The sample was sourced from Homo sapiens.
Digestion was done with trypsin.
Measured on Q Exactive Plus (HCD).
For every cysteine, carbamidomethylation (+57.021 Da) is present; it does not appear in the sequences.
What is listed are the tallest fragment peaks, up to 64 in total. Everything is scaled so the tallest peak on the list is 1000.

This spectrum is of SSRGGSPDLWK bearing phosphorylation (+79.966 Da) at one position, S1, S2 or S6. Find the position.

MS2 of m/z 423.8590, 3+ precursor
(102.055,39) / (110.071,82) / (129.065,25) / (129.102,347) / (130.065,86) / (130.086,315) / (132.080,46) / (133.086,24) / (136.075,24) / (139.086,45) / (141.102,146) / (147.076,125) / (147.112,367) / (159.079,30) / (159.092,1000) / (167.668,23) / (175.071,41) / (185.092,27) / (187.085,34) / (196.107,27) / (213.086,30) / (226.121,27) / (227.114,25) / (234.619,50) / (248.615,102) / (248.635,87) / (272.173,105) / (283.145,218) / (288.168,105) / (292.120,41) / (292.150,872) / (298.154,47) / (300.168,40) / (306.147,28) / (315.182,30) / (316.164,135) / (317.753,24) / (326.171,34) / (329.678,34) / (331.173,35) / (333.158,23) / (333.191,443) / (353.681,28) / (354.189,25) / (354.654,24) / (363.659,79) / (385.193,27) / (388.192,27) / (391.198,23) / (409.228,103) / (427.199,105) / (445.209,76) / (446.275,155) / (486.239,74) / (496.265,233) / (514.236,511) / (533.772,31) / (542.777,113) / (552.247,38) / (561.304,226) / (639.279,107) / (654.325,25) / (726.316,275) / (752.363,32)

S6 is the modified position, so the peptide reads SSRGGS(+79.97)PDLWK. ion(s): b2 at 175.071, b3 at 331.173 and b5 at 445.209 | fits: S6 | does not fit: S2. Looking at b2 at 175.071, b3 at 331.173 and b5 at 445.209, the match is with S6, not with S1.

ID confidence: secure
Marked peaks: y1-H2O = 129.102; y1-NH3 = 130.086; a2 = 147.076; y1 = 147.112; imm. W = 159.092; b2 = 175.071; int PD-CO = 185.092; int PD = 213.086; int LW-CO = 272.173; int LW = 300.168; b7-H3PO4++ = 306.147; y2-H2O = 315.182; y2-NH3 = 316.164; int PDL = 326.171; y5++ = 329.678; b3 = 331.173; y2 = 333.191; b8-H3PO4++ = 363.659; b4 = 388.192; prec-H3PO4+++ = 391.198; b5-H2O = 427.199; b5 = 445.209; y3 = 446.275; b6-H3PO4 = 514.236; y10-H3PO4++ = 542.777; y4 = 561.304; b8-H3PO4 = 726.316